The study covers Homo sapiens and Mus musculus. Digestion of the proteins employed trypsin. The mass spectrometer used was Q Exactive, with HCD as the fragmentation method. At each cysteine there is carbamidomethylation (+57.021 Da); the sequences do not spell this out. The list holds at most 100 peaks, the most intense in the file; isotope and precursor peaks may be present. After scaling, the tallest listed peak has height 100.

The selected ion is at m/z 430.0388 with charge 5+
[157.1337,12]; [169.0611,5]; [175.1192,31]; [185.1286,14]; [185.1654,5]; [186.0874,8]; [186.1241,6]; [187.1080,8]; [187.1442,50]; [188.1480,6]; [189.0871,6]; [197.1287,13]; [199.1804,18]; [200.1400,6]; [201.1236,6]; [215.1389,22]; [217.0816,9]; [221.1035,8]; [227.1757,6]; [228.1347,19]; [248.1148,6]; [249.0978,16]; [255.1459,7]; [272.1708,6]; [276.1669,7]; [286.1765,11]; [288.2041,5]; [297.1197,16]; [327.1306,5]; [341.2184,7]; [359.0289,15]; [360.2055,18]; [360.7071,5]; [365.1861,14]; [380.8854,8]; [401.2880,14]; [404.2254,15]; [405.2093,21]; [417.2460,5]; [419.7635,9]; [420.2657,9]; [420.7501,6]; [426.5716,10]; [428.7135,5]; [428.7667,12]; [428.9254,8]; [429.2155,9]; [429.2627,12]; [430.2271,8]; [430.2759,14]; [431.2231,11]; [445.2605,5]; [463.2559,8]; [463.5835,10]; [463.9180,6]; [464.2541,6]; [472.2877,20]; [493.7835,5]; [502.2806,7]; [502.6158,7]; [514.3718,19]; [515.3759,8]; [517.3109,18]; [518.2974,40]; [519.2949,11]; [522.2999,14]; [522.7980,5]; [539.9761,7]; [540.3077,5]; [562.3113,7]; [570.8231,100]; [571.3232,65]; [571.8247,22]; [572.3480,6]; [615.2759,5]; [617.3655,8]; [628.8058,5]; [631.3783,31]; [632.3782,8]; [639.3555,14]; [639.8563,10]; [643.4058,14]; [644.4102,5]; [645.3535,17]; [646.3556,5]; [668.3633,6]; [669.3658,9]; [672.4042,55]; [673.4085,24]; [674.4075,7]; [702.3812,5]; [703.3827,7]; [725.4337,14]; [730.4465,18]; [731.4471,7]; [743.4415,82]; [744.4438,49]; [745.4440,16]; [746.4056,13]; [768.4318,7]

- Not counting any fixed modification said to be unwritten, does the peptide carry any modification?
  The answer is no.

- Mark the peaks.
  m/z 175.1192: y_1
m/z 360.2055: y_6^2+
m/z 445.2605: y_8^2+
m/z 493.7835: y_9^2+
m/z 522.2999: y_10^2+
m/z 570.8231: y_11^2+
m/z 380.8854: y_11^3+
m/z 639.3555: y_12^2+
m/z 426.5716: y_12^3+
m/z 703.3827: y_13^2+
m/z 502.2806: y_14^3+
m/z 539.9761: y_15^3+
m/z 215.1389: b_2
m/z 702.3812: y_6-17
m/z 562.3113: y_11-17^2+
m/z 197.1287: b_2-18
m/z 187.1442: a_2
m/z 341.2184: internal-QLV
m/z 519.2949: internal-PGPGIP
m/z 188.1480: a_2 isotope
m/z 360.7071: y_6^2+ isotope
m/z 502.6158: y_14^3+ isotope
m/z 522.7980: y_10^2+ isotope
m/z 540.3077: y_15^3+ isotope
m/z 571.3232: y_11^2+ isotope
m/z 571.8247: y_11^2+ 2nd isotope
m/z 639.8563: y_12^2+ isotope

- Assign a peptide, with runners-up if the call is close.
  TLEGQLVQHPGPGIPRPGHR [near certain, 99%]

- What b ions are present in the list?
  b2.

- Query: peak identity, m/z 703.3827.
  At m/z 703.3827 the ion is y_13^2+, which denotes the last 13 residues (QHPGPGIPRPGHR), charge 2+.

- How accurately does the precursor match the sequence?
  The m/z should be 430.0384 in theory, so the error is +1.0 ppm.

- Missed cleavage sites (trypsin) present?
  None present.